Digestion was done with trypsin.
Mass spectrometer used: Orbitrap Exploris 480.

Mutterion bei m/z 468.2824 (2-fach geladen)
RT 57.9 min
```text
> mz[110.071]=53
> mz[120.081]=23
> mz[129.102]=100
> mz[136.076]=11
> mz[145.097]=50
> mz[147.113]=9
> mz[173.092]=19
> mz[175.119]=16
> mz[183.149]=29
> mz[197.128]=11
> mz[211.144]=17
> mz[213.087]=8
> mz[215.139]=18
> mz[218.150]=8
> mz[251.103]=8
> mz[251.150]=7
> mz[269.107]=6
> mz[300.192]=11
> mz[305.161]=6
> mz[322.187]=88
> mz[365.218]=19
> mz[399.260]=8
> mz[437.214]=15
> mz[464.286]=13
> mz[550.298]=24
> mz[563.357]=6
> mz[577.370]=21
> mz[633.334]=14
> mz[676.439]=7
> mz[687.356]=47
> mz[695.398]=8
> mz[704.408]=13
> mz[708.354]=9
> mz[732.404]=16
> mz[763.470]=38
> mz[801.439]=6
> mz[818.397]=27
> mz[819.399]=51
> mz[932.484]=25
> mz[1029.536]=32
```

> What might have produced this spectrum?
TASVLVFAK (prob. 0.99)

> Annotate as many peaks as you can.
129.102 -> y1-H2O, 145.097 -> a2, 763.470 -> y7, 120.081 -> imm F, 577.370 -> y5, 173.092 -> b2, 365.218 -> y3, 464.286 -> y4, 300.192 -> int. SVL, 147.113 -> y1, 218.150 -> y2, 399.260 -> int. SVLV, 676.439 -> y6

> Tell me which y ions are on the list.
y1, y2, y3, y4, y5, y6 and y7.